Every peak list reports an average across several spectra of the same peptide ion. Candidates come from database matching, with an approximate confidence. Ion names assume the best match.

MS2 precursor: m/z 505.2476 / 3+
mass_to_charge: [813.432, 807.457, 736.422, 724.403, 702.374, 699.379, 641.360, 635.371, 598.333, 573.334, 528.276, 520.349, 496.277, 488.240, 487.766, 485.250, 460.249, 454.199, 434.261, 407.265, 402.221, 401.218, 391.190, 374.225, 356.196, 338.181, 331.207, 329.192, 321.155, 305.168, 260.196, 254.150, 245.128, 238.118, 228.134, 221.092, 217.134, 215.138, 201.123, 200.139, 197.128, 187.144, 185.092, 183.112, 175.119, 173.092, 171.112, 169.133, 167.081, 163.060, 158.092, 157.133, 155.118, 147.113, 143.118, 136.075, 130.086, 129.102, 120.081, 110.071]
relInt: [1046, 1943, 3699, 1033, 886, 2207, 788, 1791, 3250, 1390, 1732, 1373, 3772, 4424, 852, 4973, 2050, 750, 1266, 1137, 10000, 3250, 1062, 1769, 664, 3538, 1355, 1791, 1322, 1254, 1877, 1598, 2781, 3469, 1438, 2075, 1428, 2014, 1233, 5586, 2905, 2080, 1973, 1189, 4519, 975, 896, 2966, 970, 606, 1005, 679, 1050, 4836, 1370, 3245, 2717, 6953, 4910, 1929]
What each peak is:
mz,ion
175.12,y1
338.18,y2
485.25,y3
598.33,y4
699.38,y5
228.13,b2
356.20,b3
158.09,y1-NH3
321.16,y2-NH3
200.14,a2
120.08,imm F
136.08,imm Y
Top candidate: NIQDTNETLFYR
How sure: confident
Other contenders: -
Mods: none
Monoisotopic mass: 1512.7209 Da
Explained intensity: 27%
Backbone bonds with an ion: 7 of 11
Protein: NAD-dependent malic enzyme (maeA, P26616)
Organism: Escherichia coli

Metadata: Sample organism: Escherichia coli. Dissociation method: HCD.